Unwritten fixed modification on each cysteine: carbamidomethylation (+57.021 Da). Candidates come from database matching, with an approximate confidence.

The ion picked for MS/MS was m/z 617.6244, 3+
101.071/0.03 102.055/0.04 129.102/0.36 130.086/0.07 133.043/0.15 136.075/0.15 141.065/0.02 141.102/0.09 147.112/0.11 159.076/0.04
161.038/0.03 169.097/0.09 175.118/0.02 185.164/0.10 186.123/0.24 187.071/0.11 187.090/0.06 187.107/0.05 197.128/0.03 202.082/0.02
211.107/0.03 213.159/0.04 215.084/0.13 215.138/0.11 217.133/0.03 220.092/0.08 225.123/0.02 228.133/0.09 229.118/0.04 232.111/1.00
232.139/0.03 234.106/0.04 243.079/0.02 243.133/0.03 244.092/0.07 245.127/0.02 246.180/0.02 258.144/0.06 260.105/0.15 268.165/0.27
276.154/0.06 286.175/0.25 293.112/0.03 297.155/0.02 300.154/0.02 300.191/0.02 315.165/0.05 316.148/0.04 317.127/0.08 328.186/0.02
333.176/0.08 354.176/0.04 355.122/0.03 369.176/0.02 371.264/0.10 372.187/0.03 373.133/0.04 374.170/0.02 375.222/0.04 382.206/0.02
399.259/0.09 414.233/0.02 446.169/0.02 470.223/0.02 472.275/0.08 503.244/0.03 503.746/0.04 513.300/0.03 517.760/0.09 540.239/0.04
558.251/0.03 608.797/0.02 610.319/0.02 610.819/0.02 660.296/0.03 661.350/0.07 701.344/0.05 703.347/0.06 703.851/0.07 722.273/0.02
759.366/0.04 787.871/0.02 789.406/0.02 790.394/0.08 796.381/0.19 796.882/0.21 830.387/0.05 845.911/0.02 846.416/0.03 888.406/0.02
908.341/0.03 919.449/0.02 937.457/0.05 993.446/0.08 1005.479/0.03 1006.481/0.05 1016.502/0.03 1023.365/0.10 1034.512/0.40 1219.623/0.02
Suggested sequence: CVGEGEGKPFEGTQVEK (almost certain)
PTMs: only the fixed ones
Theoretical neutral mass: 1849.8516 Da
Precursor error: -0.1 ppm
Cleavages seen: 12 of 16
Order not fixed by the main ion series: G5-E6, G7-K8, G12-Q14
Fragment assignments: {"a2": 232.111, "y9": 1034.512, "y1-18": 129.102, "y15^2+ iso1": 796.882, "y15^2+": 796.381, "a1": 133.043, "b2": 260.105, "y1": 147.112, "y9^2+": 517.760, "y7": 790.394, "b3": 317.127, "y13^2+ iso1": 703.851, "int GEG": 244.092, "y1-17": 130.086, "y6": 661.350, "y13^2+": 703.347, "y2-18": 258.144, "y2": 276.154, "int EGK": 315.165, "y8": 937.457, "y3": 375.222, "E immonium": 102.055, "int GEGE": 373.133, "y9-18": 1016.502, "Q immonium": 101.071, "y16^2+ iso1": 846.416, "int PFEGTQ": 660.296, "int GEGK": 372.187, "y15-17^2+": 787.871, "b4": 446.169, "y11^2+ iso1": 610.819, "int PFE": 374.170, "int EGK-18": 297.155, "y8-18": 919.449, "y16^2+": 845.911, "y11": 1219.623, "y11^2+": 610.319}

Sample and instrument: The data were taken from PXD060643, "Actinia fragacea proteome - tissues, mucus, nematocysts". The sample comes from Actinia fragacea. Sample conditions: extract: SDT buffer protein extract, trypsin digest. Digestion was done with trypsin. MS/MS acquired on Q Exactive HF.